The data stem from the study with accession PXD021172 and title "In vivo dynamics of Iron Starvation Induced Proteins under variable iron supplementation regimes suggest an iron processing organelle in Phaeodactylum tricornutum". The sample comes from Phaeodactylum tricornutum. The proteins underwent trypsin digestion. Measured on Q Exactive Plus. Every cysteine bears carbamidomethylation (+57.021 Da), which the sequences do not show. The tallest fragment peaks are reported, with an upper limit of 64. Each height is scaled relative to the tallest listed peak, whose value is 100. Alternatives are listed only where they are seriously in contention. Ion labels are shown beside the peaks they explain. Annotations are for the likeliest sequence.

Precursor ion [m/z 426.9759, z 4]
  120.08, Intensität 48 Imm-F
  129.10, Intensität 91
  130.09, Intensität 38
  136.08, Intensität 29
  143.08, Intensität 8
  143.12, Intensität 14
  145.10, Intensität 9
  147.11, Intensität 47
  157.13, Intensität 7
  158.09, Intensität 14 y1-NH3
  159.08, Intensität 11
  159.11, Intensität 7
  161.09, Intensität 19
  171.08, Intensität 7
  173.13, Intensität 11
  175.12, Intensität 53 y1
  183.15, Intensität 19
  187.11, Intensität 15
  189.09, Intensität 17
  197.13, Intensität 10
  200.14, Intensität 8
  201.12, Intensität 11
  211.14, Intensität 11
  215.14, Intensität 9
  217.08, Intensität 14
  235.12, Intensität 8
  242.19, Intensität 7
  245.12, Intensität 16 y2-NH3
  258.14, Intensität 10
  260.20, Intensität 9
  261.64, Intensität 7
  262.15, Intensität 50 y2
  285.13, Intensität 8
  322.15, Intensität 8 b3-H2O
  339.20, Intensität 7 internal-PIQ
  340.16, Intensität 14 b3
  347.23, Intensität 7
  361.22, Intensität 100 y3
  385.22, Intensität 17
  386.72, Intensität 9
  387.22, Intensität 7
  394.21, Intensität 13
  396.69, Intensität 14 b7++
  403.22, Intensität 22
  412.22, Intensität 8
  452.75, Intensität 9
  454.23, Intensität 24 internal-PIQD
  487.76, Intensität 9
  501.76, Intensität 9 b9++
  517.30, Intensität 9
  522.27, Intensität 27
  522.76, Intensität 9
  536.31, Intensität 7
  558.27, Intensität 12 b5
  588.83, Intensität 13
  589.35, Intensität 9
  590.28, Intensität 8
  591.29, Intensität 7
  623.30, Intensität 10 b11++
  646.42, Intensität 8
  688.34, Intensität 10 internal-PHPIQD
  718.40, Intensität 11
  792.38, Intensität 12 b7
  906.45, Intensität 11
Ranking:
* TTHFAPHPIQDVVSR [99%]
Chemical formula: C76H117N23O22 | Monoisotopic mass: 1703.8744 Da | Matched intensity: 37% | Bond coverage: 8 of 14 | Organism: Phaeodactylum tricornutum